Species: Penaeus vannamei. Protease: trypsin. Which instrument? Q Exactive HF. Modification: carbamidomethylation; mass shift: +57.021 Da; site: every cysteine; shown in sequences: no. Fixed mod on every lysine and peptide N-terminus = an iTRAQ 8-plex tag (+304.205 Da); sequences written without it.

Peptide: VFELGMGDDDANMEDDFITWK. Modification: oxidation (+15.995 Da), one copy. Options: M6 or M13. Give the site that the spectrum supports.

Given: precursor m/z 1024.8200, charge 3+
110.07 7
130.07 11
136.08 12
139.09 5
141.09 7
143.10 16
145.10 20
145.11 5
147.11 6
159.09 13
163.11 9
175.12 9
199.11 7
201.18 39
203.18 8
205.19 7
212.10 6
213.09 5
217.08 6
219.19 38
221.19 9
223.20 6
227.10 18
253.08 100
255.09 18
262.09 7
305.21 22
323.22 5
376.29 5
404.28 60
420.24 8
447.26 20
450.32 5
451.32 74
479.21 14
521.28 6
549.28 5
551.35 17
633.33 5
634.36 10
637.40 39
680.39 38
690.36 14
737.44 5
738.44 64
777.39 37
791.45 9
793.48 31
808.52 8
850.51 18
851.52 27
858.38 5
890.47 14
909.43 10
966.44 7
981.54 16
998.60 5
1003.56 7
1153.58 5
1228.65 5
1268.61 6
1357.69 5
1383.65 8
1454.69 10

Site assignment: M13 (VFELGMGDDDANM[Oxidation]EDDFITWK). Modification at M13 explains b6 at 981.54, b10 at 1383.65 and b11 at 1454.69; modification at M6 does not.

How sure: confident
Peak identities: immonium W = 159.09 | internal NM[Oxidation] = 262.09 | intact tag = 305.21 | a1 = 376.29 | b1 = 404.28 | y1 = 451.32 | b2 = 551.35 | y2 = 637.40 | b3 = 680.39 | y3 = 738.44 | b4 = 793.48 | b5 = 850.51 | y4 = 851.52 | b6 = 981.54 | y5 = 998.60 | b8 = 1153.58 | y7 = 1228.65 | b9 = 1268.61 | y8 = 1357.69 | b10 = 1383.65 | b11 = 1454.69